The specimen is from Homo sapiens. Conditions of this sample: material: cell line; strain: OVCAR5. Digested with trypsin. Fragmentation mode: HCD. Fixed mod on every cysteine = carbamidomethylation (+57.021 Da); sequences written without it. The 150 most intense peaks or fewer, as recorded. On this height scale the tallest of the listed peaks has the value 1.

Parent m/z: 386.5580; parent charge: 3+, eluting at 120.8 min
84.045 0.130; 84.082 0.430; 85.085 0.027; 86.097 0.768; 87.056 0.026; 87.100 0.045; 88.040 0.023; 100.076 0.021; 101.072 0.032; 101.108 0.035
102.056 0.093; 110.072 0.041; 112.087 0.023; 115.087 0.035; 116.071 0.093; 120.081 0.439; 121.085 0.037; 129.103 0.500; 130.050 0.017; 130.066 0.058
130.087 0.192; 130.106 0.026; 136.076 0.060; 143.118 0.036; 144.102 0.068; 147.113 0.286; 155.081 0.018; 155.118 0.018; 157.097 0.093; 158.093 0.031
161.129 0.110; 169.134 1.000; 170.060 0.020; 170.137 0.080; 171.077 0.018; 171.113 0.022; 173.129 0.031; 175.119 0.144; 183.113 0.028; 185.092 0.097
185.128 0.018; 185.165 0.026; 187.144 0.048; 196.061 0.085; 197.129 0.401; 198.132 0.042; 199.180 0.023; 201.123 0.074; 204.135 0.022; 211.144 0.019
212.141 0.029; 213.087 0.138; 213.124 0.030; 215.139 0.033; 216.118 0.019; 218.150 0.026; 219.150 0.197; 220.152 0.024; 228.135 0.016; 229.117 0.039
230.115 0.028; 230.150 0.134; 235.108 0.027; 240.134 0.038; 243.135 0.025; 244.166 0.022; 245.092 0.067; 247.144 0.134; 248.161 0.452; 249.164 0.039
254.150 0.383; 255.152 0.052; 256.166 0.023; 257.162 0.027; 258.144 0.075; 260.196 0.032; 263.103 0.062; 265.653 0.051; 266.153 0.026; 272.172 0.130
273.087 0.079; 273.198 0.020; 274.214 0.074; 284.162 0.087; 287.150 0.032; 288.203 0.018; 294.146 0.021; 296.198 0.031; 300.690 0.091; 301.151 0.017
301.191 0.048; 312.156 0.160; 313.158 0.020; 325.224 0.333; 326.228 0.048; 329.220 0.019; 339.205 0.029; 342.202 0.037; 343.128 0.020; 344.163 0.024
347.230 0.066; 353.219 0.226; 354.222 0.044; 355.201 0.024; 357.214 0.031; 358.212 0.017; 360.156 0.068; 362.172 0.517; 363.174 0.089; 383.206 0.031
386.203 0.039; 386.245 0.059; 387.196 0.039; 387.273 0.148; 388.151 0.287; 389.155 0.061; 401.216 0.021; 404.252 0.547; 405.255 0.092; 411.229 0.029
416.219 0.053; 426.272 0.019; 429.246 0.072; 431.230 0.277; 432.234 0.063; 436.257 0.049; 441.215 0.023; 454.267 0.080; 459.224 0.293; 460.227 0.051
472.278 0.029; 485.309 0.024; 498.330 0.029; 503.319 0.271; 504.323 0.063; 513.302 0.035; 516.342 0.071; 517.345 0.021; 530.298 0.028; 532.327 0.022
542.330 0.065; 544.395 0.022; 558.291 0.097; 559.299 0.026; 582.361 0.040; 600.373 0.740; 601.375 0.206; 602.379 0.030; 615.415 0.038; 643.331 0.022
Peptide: VFDPVPVGVTK
How sure: confident
Formula: C55H88N12O15
Intensity explained: 54%
Cleavages seen: 9 of 10
Source protein: ATP-dependent RNA helicase A (DHX9, Q08211)
Protein positions: 698-708
Species: Homo sapiens
Measured neutral mass: 1156.652 Da
Stretches of unproven order: V1-F2
Annotation: 84.082 [Imm-K-17], 85.085 [Imm-K-17 M+1], 88.040 [Imm-D], 101.108 [Imm-K], 116.071 [y2-17^2+], 120.081 [Imm-F], 121.085 [Imm-F M+1], 129.103 [y1-18], 130.087 [y1-17], 147.113 [y1], 219.150 [a2], 220.152 [a2 M+1], 230.150 [y2-18], 240.134 [GVT-18 internal], 247.144 [b2], 248.161 [y2], 249.164 [y2 M+1], 254.150 [PVG internal], 255.152 [PVG internal M+1], 256.166 [VGV internal], 258.144 [GVT internal], 296.198 [VPV internal], 300.690 [y6^2+], 301.191 [y6^2+ M+1], 312.156 [DPV internal], 313.158 [DPV internal M+1], 329.220 [y3-18], 344.163 [b3-18], 347.230 [y3], 353.219 [VPVG internal], 354.222 [VPVG internal M+1], 357.214 [VGVT internal], 360.156 [FDP internal], 362.172 [b3], 363.174 [b3 M+1], 404.252 [y4], 405.255 [y4 M+1], 431.230 [a4], 432.234 [a4 M+1], 441.215 [b4-18], 454.267 [PVGVT internal], 459.224 [b4], 460.227 [b4 M+1], 485.309 [y5-18], 503.319 [y5], 504.323 [y5 M+1], 530.298 [a5], 558.291 [b5], 559.299 [b5 M+1], 582.361 [y6-18], 600.373 [y6], 601.375 [y6 M+1], 602.379 [y6 M+2]